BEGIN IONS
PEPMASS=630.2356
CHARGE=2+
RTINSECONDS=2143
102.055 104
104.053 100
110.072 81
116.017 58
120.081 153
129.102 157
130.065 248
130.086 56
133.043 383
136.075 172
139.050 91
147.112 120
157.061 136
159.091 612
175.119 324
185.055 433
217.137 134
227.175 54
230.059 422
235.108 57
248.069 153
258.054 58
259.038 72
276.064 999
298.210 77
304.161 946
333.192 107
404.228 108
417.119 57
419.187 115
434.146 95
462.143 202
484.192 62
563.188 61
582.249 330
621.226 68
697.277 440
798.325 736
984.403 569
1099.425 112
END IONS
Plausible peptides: {"C(cam)DWTDYDER": "confident, 99%"}
Mods: carbamidomethylation on C1
Elemental formula: C52H70N14O21S
Protein: UDP-N-acetylglucosamine--peptide N-acetylglucosaminyltransferase 110 kDa subunit (OGT, O15294)
Location: 477-485
Protein's organism: Homo sapiens
Precursor neutral mass: 1258.457 Da
Order not shown by the fragments: none
Fragment matches: 276.064 = b2; 304.161 = y2; 798.325 = y6; 159.091 = immonium W; 984.403 = y7; 697.277 = y5; 133.043 = a1; 582.249 = y4; 175.119 = y1; 462.143 = b3; 136.075 = immonium Y; 248.069 = a2; 419.187 = y3; 1099.425 = y8; 102.055 = immonium E; 434.146 = a3; 621.226 = precursor-18^2; 484.192 = y7-17^2; 563.188 = b4; 258.054 = b2-18

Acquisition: The sample comes from Homo sapiens. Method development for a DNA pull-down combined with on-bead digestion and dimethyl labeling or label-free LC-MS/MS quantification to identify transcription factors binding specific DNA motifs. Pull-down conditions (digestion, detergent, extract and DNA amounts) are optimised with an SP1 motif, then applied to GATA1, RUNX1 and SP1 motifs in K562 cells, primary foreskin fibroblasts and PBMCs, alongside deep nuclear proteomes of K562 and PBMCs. Peptide fragmentation: HCD.